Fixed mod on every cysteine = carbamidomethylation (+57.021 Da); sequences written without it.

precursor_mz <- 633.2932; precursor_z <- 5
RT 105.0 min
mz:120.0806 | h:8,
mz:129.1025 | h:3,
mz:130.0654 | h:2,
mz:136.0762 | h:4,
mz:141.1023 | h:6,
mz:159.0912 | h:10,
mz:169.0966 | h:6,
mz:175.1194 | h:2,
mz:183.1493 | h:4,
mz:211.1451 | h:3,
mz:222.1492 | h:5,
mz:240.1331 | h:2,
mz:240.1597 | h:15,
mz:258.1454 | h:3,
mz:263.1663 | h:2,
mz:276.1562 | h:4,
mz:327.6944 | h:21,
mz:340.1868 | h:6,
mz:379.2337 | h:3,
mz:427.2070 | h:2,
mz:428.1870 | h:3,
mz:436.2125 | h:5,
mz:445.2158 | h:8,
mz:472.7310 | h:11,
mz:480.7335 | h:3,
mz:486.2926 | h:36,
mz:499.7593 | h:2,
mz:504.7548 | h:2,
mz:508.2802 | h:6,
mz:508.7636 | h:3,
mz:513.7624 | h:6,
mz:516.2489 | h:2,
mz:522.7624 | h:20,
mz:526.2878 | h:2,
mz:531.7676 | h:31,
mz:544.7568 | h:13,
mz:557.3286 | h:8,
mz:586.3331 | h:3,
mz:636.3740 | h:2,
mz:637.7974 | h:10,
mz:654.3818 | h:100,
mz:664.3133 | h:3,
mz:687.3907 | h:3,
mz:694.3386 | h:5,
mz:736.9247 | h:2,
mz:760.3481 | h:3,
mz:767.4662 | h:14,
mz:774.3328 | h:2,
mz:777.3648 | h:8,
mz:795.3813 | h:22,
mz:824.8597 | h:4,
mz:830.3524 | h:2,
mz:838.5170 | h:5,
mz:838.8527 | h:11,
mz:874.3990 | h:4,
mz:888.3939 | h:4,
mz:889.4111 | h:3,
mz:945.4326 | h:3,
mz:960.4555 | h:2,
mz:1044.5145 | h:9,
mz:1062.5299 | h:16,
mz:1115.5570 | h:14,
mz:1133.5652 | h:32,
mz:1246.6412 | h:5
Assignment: FSSHVGGTLGQFYQEVLWGSPAASDDGRR + a calcium ion in place of two protons (+37.947 Da) (site open)
Reliability: 0.40
Close rivals: another sequence or form 0.60
Annotated peaks:
ion	m/z
y1	175.1194
y9++	472.7310
y10++	516.2489
y11++	544.7568
y12++	637.7974
y13++	694.3386
b15++	838.8527
b16++	888.3939
immonium F	120.0806
immonium Y	136.0762
immonium W	159.0912

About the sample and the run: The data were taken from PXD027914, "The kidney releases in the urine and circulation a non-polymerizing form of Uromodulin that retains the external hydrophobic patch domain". Organism of origin: Homo sapiens. Experimental condition: material: urine; method: Orbitrap Exploris 480, FAIMS 3 compensation voltages, 180 min gradient. enzyme=trypsin. The method of fragmentation was HCD.